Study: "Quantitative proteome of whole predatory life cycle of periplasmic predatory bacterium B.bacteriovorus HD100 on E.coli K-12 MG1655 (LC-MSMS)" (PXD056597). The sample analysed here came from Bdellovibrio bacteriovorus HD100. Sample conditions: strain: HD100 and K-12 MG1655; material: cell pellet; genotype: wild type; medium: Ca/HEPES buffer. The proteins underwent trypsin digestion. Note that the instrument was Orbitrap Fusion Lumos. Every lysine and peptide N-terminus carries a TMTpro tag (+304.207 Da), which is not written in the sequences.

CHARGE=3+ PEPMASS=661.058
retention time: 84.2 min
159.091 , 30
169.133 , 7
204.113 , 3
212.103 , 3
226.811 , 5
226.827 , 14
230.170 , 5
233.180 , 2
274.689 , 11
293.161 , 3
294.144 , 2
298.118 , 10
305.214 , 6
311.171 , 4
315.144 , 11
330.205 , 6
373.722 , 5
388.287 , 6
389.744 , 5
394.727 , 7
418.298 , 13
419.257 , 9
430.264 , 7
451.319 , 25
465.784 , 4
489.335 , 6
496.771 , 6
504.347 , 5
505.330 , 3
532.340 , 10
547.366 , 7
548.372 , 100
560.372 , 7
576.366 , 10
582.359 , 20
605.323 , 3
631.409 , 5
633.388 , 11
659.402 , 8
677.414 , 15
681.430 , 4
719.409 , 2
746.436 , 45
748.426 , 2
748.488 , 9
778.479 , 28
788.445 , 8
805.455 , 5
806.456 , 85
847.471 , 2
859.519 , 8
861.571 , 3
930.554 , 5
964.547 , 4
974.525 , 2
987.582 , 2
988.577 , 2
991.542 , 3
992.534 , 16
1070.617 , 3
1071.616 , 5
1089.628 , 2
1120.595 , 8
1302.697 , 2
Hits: {"LSATEWQISLPK": 0.99}
PTMs: only the fixed ones
Theoretical neutral mass: 1980.1541 Da
Backbone bonds with an ion: 10 of 11
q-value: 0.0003
Protein: Uncharacterized protein (Bd2391, Q6MKJ7)
Residues: 275-286
Organism: Bdellovibrio bacteriovorus
Neutral mass: 1980.152 Da
Marked peaks:
* 548.372 = y2
* 806.456 = b5
* 159.091 = imm(W)
* 451.319 = y1
* 992.534 = b6
* 677.414 = b4
* 418.298 = b1
* 315.144 = int(WQ)
* 274.689 = y2++
* 576.366 = b3
* 748.488 = y4
* 1120.595 = b7
* 659.402 = b4-H2O
* 788.445 = b5-H2O
* 305.214 = whole tag
* 505.330 = b2
* 861.571 = y5
* 974.525 = b6-H2O
* 1302.697 = b9-H2O
Another precursor seems to contribute: IAAADIAGTLPVMK (3+, m/z 660.40): b2 489.335, b3 560.372, y2 582.359, b4 631.409, y3 681.430, b5 746.436, y4 778.479, b6 859.519, b7 930.554, b8 987.582